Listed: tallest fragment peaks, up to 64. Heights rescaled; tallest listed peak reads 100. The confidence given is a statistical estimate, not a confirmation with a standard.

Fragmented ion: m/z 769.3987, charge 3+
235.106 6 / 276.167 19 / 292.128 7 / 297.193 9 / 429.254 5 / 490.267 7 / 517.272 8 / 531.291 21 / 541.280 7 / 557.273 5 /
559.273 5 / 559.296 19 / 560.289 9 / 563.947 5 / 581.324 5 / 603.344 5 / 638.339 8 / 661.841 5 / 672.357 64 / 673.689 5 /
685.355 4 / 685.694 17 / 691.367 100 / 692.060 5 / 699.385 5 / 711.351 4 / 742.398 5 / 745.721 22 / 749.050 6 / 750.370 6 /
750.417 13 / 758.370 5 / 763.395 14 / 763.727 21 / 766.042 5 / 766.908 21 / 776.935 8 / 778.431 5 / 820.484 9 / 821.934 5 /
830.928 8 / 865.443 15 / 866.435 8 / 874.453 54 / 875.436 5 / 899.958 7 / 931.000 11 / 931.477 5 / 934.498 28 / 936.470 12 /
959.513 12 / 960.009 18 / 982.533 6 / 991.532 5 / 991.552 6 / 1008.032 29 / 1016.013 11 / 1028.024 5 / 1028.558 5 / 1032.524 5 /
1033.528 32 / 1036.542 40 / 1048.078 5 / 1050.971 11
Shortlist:
1. AYGPGLSQGTVNKPADFIVDTR [0.99]
Modifications: none | Mass error: +1.7 ppm | Intensity explained: 75% | Measured neutral mass: 2305.174 Da
Peak assignments: 235.106 -> b2, 276.167 -> y2, 292.128 -> b3, 297.193 -> internal KPA, 490.267 -> y4, 517.272 -> y9(2+), 531.291 -> a6, 541.280 -> b6-18, 559.296 -> b6, 581.324 -> y10(2+), 603.344 -> y5, 638.339 -> y11(2+), 672.357 -> y19(3+), 691.367 -> y20(3+), 745.721 -> y21(3+), 750.417 -> y6, 763.395 -> precursor-18(3+), 763.727 -> precursor-17(3+), 766.908 -> y14(2+), 821.934 -> y15-18(2+), 830.928 -> y15(2+), 865.443 -> y7, 874.453 -> y16(2+), 899.958 -> b18-18(2+), 931.000 -> y17(2+), 936.470 -> y8, 959.513 -> y18(2+), 960.009 -> y18(2+) iso1, 1008.032 -> y19(2+), 1016.013 -> b20(2+), 1028.024 -> y20-17(2+), 1033.528 -> y9, 1036.542 -> y20(2+)

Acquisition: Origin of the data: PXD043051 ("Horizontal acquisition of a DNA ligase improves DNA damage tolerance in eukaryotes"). Taxon: Adineta vaga. Sample conditions: material: whole animal soluble protein extract. Protease used: trypsin. MS used: timsTOF Pro.